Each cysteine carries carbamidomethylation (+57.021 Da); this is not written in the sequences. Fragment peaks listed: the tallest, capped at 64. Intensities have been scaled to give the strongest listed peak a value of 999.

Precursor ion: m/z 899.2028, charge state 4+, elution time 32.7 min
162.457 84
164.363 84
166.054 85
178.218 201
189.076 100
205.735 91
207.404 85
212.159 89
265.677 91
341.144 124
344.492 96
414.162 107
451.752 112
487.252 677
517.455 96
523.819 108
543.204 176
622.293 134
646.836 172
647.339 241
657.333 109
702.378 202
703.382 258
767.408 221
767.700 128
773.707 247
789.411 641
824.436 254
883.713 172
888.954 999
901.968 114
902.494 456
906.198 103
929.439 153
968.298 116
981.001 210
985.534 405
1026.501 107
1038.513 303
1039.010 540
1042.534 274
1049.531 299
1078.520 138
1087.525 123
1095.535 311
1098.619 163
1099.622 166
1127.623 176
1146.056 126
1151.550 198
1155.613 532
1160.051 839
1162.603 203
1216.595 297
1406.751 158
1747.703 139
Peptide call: RGNTVENASIIHIQNEPSDNEILM[+15.9949]LSSKPNEK
Assignment confidence: 99%
Modifications: oxidation on M24; Calculated monoisotopic mass: 3592.7791 Da; Precursor mass error: +0.8 ppm; Matched intensity: 77%; Species: Flavobacterium johnsoniae
Annotated peaks:
487.25	y4
702.38	y6
789.41	y7
902.49	y8
451.75	y8(2+)
1049.53	y9
1162.60	y10
657.33	b6
929.44	b9
1042.53	b10
1155.61	b11
646.84	b12(2+)
703.38	b13(2+)
767.41	b14(2+)
824.44	b15(2+)
888.95	b16(2+)
981.00	b18(2+)
1038.51	b19(2+)
1095.54	b20(2+)
1160.05	b21(2+)
773.71	b21(3+)
1216.60	b22(2+)
985.53	y9-64
1098.62	y10-64
1127.62	a11
341.14	internal NEP
414.16	internal PSDN
543.20	internal PSDNE
647.34	b12(2+)+i
1039.01	b19(2+)+i
1099.62	y10-64+i

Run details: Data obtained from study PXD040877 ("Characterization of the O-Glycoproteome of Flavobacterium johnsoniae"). The biological source of the sample is Flavobacterium johnsoniae UW101. Conditions of this sample: strain: UW101; extract: SDS-PAGE gel bands, trypsin digest. Digestion enzyme: trypsin. Data were collected on Orbitrap Fusion Lumos.